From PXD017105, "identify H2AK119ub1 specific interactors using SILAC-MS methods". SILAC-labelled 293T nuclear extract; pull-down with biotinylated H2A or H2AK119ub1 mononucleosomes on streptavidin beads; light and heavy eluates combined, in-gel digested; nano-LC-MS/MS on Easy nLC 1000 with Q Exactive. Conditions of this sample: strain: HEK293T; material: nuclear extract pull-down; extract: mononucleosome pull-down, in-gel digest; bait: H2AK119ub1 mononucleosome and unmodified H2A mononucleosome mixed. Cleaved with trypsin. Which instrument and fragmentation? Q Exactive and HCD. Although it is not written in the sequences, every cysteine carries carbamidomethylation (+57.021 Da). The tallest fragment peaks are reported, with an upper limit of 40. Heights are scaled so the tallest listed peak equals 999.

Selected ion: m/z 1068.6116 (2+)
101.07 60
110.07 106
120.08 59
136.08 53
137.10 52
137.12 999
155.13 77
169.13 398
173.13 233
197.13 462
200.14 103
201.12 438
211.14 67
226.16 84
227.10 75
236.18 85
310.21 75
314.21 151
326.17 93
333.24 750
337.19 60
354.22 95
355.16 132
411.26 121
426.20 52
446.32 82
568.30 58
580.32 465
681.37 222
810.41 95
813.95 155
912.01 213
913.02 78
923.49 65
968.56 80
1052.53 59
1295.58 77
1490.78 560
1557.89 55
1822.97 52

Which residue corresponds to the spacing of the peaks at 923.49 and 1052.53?
The interval measures 129.04 and matches glutamate (E), residue mass 129.04.

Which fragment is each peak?
y1 at 155.13, y2 at 226.16, y3 at 354.22, y5 at 580.32, y6 at 681.37, y7 at 810.41, y8 at 923.49, y9 at 1052.53, y13 at 1490.78, y14^2+ at 813.95, y16^2+ at 912.01, y17^2+ at 968.56, b2 at 201.12, b3 at 314.21, b4 at 411.26, y1-18 at 137.12, y3-17 at 337.19, a2 at 173.13, int PV-28 at 169.13, int PV at 197.13, int LP at 211.14, int PE at 227.10, int VK[Label:13C(6)15N(2)] at 236.18, int LPV at 310.21, int PVE at 326.17, int PVK[Label:13C(6)15N(2)] at 333.24, int PEQ at 355.16, int PEQA at 426.20, int LPVK[Label:13C(6)15N(2)] at 446.32, imm(Q) at 101.07

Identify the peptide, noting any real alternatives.
SLLPVK[Label:13C(6)15N(2)]PVEIEIETPEQAK[Label:13C(6)15N(2)]
ID confidence: 99%
Runners-up: none

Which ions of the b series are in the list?
b2, b3 and b4.

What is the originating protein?
DNA repair protein complementing XP-C cells (XPC, Q01831), residues 156 to 174.

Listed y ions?
y1, y2, y3, y5, y6, y7, y8, y9, y13, y14, y16 and y17.